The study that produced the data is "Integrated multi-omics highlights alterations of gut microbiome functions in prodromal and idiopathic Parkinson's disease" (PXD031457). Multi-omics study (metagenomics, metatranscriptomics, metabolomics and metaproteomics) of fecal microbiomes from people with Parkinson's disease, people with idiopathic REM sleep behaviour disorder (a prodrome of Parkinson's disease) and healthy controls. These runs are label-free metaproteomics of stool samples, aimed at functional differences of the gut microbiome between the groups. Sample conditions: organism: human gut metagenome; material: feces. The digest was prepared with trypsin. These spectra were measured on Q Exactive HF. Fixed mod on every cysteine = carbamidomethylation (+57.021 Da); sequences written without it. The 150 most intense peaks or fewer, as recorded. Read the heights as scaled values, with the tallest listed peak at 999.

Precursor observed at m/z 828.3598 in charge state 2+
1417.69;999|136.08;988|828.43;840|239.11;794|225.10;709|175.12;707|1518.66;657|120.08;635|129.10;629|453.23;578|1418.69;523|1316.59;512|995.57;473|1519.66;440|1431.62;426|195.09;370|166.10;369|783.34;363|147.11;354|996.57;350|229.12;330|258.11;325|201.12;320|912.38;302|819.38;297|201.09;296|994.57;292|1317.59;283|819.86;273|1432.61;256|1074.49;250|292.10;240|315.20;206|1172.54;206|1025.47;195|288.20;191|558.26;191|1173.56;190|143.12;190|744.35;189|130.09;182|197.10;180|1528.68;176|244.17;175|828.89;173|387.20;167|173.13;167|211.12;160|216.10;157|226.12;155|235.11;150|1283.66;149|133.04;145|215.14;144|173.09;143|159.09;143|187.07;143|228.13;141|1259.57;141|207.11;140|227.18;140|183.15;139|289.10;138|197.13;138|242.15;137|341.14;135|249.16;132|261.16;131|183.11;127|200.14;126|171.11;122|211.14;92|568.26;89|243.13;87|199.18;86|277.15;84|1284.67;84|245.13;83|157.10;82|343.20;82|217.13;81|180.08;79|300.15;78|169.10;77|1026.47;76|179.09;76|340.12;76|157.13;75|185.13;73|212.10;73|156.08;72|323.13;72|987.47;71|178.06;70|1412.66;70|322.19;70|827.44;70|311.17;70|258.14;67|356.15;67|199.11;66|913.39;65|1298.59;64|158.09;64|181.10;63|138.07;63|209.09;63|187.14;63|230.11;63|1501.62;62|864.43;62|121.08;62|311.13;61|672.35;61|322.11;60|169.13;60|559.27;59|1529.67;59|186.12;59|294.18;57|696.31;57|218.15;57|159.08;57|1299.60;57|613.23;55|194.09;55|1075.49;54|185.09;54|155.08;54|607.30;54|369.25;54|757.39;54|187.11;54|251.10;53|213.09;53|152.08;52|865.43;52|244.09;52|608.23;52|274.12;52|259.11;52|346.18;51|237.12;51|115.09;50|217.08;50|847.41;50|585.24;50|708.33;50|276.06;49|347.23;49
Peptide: HSDGSFLESQDMFR - 99%
Precursor error: +0.3 ppm
Explained intensity: 28%
Backbone bonds with an ion: 13 of 13
Peak identities: 120.08 (imm(F)), 121.08 (imm(F) iso1), 158.09 (y1-NH3), 175.12 (y1), 197.10 (a2), 225.10 (b2), 322.11 (b3-H2O), 322.19 (y2), 340.12 (b3), 453.23 (y3), 568.26 (y4), 613.23 (b6-H2O), 696.31 (y5), 783.34 (y6), 912.38 (y7), 913.39 (y7 iso1), 1025.47 (y8), 1026.47 (y8 iso1), 1172.54 (y9), 1259.57 (y10), 1298.59 (y11-H2O), 1299.60 (y11-H2O iso1), 1316.59 (y11), 1317.59 (y11 iso1), 1431.62 (y12), 1432.61 (y12 iso1), 1501.62 (y13-NH3), 1518.66 (y13), 1519.66 (y13 iso1)